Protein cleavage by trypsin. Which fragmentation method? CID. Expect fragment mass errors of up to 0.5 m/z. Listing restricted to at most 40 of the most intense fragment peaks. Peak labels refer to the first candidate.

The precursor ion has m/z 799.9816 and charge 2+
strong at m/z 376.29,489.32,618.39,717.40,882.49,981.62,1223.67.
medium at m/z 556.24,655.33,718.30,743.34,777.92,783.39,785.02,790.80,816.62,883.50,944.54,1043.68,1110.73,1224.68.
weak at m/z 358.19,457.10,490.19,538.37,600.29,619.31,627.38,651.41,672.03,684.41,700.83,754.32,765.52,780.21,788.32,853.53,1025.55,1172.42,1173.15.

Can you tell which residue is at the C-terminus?
K, that is, lysine.

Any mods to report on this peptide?
Yes. Modification(s): a TMT 6/10/11-plex tag on K12.

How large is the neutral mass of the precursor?
1597.949 Da, where the mass equals 2 times (m/z − 1.00728).

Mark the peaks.
376.29 (y(1) +K(tmt)), 489.32 (y(2) +L), 618.39 (y(3) +E), 717.40 (y(4) +V), 816.62 (y(5) +V), 944.54 (y(6) +Q), 1043.68 (y(7) +V), 651.41 (y(9)++ +EE), 700.83 (y(10)++ +V), 556.24 (b(5)), 655.33 (b(6) +V), 783.39 (b(7) +Q), 882.49 (b(8) +V), 981.62 (b(9) +V), 1110.73 (b(10) +E), 1223.67 (b(11) +L), 358.19 (y(1)-H2O), 600.29 (y(3)-H2O), 1025.55 (y(7)-H2O), 538.37 (b(5)-H2O), 765.52 (b(7)-H2O), 627.38 (a(6)), 790.80 (parent-H2O++), 490.19 (y(2) iso1), 619.31 (y(3) iso1), 718.30 (y(4) iso1), 883.50 (b(8) iso1), 1224.68 (b(11) iso1)

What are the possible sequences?
VVVEEVQVVELK(tmt)
Confidence: 99%
Other contenders: none

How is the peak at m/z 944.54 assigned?
The ion observed at m/z 944.54 is y(6). It represents the last 6 residues (QVVELK), charge 1+.

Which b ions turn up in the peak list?
b5, b6, b7, b8, b9, b10 and b11.

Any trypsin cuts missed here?
Zero.

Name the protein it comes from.
(E3-independent) E2 ubiquitin-conjugating enzyme (UBE2O, Q9C0C9, Homo sapiens), residues 294 to 305; it is shared, with other genes numbering 1.